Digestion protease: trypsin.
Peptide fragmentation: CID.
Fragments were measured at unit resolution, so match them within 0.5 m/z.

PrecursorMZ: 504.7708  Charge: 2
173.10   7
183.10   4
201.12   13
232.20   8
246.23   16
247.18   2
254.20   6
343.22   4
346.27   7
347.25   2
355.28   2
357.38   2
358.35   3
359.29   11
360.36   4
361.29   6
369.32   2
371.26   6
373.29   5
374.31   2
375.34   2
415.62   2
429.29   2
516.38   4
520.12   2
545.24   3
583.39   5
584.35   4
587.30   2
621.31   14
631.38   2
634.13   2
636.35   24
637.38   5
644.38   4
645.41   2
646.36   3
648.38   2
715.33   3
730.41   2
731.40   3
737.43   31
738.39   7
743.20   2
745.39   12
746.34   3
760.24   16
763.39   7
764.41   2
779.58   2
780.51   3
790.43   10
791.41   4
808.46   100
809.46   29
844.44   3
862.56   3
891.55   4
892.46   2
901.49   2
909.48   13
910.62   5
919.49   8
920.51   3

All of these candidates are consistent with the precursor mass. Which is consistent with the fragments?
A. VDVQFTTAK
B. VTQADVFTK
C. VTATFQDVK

C
The number of matched b and y ions is 3 for A, 5 for B and 13 for C.

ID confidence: 99%
Peaks accounted for: a2 (173.10), b2-H2O (183.10), b2 (201.12), y2 (246.23), b3-H2O (254.20), y3-H2O (343.22), b4-H2O (355.28), y3 (361.29), b4 (373.29), b6-NH3 (631.38), y5 (636.35), y5 iso1 (637.38), b6 (648.38), y6 (737.43), y6 iso1 (738.39), b7-H2O (745.39), b7 (763.39), b7 iso1 (764.41), y7-H2O (790.43), y7 (808.46), y7 iso1 (809.46), b8-H2O (844.44), b8 (862.56), y8-H2O (891.55), y8 (909.48), y8 iso1 (910.62)